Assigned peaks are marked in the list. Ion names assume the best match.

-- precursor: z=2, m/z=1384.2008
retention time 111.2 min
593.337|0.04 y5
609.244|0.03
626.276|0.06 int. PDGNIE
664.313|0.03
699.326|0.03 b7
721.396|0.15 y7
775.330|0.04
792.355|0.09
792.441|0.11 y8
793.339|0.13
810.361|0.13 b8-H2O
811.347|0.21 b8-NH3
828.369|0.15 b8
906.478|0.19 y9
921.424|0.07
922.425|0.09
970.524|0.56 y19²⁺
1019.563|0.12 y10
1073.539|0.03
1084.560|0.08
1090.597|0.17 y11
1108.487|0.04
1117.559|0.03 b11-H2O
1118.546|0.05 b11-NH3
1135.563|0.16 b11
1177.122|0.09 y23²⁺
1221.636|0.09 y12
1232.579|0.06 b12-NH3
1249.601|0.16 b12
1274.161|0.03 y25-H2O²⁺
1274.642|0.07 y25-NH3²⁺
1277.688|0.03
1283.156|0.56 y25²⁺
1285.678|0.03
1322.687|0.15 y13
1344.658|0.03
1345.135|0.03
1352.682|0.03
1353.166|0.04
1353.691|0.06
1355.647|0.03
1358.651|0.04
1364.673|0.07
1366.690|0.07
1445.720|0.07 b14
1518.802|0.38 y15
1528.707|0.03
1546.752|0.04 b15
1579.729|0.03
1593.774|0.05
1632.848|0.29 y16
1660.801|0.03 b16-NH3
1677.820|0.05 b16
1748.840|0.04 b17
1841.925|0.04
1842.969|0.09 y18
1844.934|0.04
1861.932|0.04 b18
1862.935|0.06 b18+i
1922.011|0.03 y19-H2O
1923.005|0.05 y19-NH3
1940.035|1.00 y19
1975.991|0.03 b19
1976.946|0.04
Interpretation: TTPDGNIEPPINPVTMALNAGATFVAR
Chance of being right: 99%
Other possibilities: n/a
Modifications: none; Chemical formula: C121H195N33O39S; Calculated monoisotopic mass: 2766.4011 Da; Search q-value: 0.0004; Precursor neutral mass: 2766.387 Da; Residues the ladder does not order: P3-D4, G5-I7, P10-I11, P13-V14, G21-A22, T23-R27

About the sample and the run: Cleavage enzyme: trypsin. MS2 spectra: CID, acquired on LTQ Orbitrap Velos.